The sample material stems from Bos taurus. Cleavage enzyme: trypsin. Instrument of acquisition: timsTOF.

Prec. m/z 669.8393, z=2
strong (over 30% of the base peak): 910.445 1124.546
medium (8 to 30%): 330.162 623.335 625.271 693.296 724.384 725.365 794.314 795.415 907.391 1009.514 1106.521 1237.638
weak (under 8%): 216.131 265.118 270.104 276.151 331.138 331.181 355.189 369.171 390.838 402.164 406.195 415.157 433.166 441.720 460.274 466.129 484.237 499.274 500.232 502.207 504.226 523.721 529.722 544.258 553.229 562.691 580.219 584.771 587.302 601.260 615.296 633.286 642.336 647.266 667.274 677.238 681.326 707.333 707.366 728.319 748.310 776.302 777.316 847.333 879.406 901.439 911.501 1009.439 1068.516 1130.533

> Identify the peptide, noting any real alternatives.
- TLDVDATYEIAK (99%)

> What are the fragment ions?
460.274 -> y4, 623.335 -> y5, 724.384 -> y6, 795.415 -> y7, 910.445 -> y8, 1009.514 -> y9, 1124.546 -> y10, 330.162 -> b3, 544.258 -> b5, 615.296 -> b6, 879.406 -> b8, 1106.521 -> y10-H2O, 587.302 -> a6, 265.118 -> internal TY, 406.195 -> internal YEI

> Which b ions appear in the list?
b3, b5, b6 and b8.

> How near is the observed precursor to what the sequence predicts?
Calc. m/z 669.8430, error -5.5 ppm.

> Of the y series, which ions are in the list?
y4, y5, y6, y7, y8, y9 and y10.

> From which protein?
DNA ligase (LIG1, A0A3S5ZPU0), residues 875 to 886.